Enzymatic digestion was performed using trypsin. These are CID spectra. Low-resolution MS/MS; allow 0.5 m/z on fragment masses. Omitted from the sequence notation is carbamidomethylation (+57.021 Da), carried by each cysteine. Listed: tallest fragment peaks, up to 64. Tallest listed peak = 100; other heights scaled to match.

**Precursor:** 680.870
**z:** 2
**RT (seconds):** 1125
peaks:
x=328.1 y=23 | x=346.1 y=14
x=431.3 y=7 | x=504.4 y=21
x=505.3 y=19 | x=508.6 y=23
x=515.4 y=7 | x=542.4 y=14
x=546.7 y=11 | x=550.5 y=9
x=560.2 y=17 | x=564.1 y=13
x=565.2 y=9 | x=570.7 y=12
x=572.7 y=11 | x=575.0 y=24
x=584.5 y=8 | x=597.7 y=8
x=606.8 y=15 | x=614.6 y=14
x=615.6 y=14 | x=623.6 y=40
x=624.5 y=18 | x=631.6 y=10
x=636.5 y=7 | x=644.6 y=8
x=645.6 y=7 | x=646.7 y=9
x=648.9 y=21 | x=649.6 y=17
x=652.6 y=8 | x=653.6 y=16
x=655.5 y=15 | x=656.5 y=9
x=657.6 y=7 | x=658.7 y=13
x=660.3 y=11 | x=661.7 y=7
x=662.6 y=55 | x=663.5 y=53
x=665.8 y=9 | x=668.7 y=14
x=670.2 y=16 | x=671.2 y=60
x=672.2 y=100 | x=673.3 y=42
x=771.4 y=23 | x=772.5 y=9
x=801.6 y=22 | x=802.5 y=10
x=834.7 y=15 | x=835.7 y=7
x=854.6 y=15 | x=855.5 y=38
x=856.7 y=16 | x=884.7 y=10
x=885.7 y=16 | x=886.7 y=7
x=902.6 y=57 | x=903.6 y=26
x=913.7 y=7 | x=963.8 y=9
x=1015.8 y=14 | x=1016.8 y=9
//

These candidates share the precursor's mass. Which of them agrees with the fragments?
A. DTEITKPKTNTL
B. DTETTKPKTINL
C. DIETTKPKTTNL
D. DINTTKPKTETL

Option: A; peptide: DTEITKPKTNTL.

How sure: firm
Matched peaks: 672.2 = precursor-H2O(2+), 902.6 = y8, 623.6 = y11(2+), 903.6 = y8 13C, 328.1 = b3-H2O, 801.6 = y7, 560.2 = b5, 346.1 = b3, 1015.8 = y9, 542.4 = b5-H2O, 802.5 = y7 13C, 1016.8 = y9 13C, 913.7 = b8